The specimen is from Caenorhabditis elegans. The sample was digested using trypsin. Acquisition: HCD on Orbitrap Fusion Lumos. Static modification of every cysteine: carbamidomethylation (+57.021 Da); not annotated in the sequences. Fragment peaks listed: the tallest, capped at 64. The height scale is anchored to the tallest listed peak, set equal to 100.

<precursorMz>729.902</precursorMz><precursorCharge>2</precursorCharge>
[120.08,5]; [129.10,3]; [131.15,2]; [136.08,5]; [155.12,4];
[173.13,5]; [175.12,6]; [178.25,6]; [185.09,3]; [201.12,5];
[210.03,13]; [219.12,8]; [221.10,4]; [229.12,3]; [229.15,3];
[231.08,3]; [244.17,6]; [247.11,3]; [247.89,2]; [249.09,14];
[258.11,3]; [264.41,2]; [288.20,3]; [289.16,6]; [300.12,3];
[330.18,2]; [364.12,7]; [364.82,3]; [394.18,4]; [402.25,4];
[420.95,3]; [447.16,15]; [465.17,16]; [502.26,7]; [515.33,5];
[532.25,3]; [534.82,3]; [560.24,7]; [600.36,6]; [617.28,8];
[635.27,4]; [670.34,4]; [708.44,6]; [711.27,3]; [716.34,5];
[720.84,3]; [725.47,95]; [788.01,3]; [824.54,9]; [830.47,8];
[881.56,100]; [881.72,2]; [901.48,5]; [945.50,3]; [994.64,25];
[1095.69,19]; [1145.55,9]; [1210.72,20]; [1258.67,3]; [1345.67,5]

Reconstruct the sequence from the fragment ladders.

The precursor, m/z 729.902 with charge state 2+, has neutral mass 1457.789 Da.

y fragments, read from the C-terminus, starting with one water and one proton (19.018):
y1 175.12: +156.10 = R
y2 289.16: +114.04 = N
y3 402.25: +113.09 = L/I
y4 515.33: +113.08 = L/I
y6 725.47: +210.14 = possibly L/I + P
y7 824.54: +99.07 = V
y8 881.56: +57.02 = G
y9 994.64: +113.08 = L/I
y10 1095.69: +101.05 = T
y11 1210.72: +115.03 = D
The whole peptide (MH+) lies 248.08 above the last y ion, matching possibly M(+15.99) + T

Start at 1.007 (a proton) and follow the b series from the N-terminus:
b2 249.09: +248.08 = possibly M(+15.99) + T
b3 364.12: +115.03 = D
b4 465.17: +101.05 = T
b6 635.27: +170.10 = possibly A + V, or G + L/I

So far the sequence reads [248.08]DTLGV[210.14]LLNR, with masses in place of the unread parts. Mass does not tell L from I, so L stands for either.

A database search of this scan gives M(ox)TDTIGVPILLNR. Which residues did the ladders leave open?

M(ox)T weighs 248.083, for the gap of 248.08.
PI weighs 210.137, for the gap of 210.14.
The whole peptide comes to 1457.791 Da, against 1457.789 measured.

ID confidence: very high, 99%
Fragment ions: 175.12 -> y_1+ | 289.16 -> y_2+ | 402.25 -> y_3+ | 515.33 -> y_4+ | 725.47 -> y_6+ | 824.54 -> y_7+ | 881.56 -> y_8+ | 994.64 -> y_9+ | 1095.69 -> y_10+ | 1210.72 -> y_11+ | 249.09 -> b_2+ | 364.12 -> b_3+ | 465.17 -> b_4+ | 635.27 -> b_6+ | 708.44 -> y_6-NH3+ | 185.09 -> b_2-CH4SO+ | 231.08 -> b_2-H2O+ | 300.12 -> b_3-CH4SO+ | 447.16 -> b_4-H2O+ | 560.24 -> b_5-H2O+ | 670.34 -> b_7-CH4SO+ | 221.10 -> a_2+